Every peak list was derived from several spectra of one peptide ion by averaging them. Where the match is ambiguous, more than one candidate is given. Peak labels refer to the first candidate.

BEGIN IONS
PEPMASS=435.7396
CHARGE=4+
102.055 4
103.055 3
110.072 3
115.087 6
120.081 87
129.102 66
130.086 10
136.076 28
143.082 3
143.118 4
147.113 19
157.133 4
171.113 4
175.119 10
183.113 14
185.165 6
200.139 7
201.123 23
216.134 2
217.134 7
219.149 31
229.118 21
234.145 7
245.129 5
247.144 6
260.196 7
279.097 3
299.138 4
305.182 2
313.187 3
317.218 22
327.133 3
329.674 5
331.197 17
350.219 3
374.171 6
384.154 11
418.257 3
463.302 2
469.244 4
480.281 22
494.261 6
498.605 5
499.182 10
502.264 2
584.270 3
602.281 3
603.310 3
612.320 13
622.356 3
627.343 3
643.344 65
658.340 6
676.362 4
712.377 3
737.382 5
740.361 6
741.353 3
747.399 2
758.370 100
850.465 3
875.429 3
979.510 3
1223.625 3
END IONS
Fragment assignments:
ion	m/z
immonium E	102.055
immonium F	120.081
y1-H2O	129.102
y1-NH3	130.086
immonium Y	136.076
y1	147.113
y2-H2O	216.134
a2	219.149
y2	234.145
b2	247.144
y3-H2O	313.187
y3	331.197
internal-PFE	374.171
y4	494.261
y13(3+)	498.605
internal-KPFE	502.264
internal-PFELD	602.281
y10-H2O(2+)	603.310
y10(2+)	612.320
y5	622.356
y11(2+)	676.362
y6	737.382
y13(2+)	747.399
y7	850.465
y8	979.510
y10	1223.625
Proposed sequence: FVAAKPFELDKYPSK (confidence 0.99)
Modified residues: none | Explained intensity: 45% | Cleavages seen: 11 of 14 | Protein match: Trimethylamine-N-oxide reductase 1 (torA, P33225) | Residues whose order the peaks leave open: F1-V2, P6-F7

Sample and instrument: Source species: Escherichia coli. For these spectra the fragmentation method was HCD.